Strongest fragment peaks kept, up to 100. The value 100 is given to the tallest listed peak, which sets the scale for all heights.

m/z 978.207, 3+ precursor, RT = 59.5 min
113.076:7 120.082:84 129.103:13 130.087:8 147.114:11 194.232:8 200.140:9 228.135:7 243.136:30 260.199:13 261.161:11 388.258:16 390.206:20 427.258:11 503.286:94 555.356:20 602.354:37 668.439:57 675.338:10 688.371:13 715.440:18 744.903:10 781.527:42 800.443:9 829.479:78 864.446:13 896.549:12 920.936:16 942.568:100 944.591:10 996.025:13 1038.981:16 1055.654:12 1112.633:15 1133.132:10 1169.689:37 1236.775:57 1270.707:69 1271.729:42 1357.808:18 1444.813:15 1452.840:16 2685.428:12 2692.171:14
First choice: KALELIIDSETGFASSTNILNLVDQLK 0.99
Chemical formula: C130H218N32O44; Monoisotopic mass: 2931.5805 Da; Cleavages seen: 18 of 26; Source protein: Non-structural maintenance of chromosomes element 1 homolog (NSMCE1, Q8WV22); Stretches of unproven order: K1-A2, L3-L5, S9-E10, T11-G12, F13-A14, S15-T17
Peak annotations: 942.57: y8; 503.29: y4; 120.08: Imm-F; 829.48: y7; 1270.71: b12; 668.44: b6; 781.53: b7; 602.35: y5; 1169.69: y10; 243.14: int. LE; 555.36: b5; 715.44: y6; 388.26: y3; 1112.63: b10; 1444.81: y13; 129.10: y1-18; 996.03: b19^2; 260.20: y2; 1055.65: y9; 896.55: b8; 147.11: y1; 427.26: int. ALEL; 744.90: b14^2; 200.14: b2; 130.09: y1-17; 228.14: int. NI

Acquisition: Sample species: Homo sapiens. Peptides were produced with trypsin as the protease. Ion dissociation was performed by HCD.